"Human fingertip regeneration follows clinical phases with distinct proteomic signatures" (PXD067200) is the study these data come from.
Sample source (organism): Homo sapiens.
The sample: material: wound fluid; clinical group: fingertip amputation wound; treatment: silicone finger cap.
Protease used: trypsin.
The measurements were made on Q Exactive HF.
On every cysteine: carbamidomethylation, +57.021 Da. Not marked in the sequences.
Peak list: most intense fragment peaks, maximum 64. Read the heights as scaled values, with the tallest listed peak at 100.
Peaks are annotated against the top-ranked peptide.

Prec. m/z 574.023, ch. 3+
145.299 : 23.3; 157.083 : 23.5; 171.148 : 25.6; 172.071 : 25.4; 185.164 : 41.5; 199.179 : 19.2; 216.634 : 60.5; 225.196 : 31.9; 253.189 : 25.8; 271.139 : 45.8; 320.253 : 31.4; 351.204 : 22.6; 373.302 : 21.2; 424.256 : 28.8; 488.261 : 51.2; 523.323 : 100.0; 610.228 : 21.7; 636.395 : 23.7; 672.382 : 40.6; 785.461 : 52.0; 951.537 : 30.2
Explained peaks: y3 +FGK = 351.204, y4 +H = 488.261, y6 +AI = 672.382, y7 +L = 785.461, b2 +[Delta:H(2)C(2)]-LL = 253.189, b4 +GN = 424.256, b5 +V = 523.323, a2 = 225.196, internal-GN = 172.071, internal-GNV = 271.139
Proposed peptides: {"[Delta:H(2)C(2)]-LLGNVLVTVLAIHFGK": "40%"}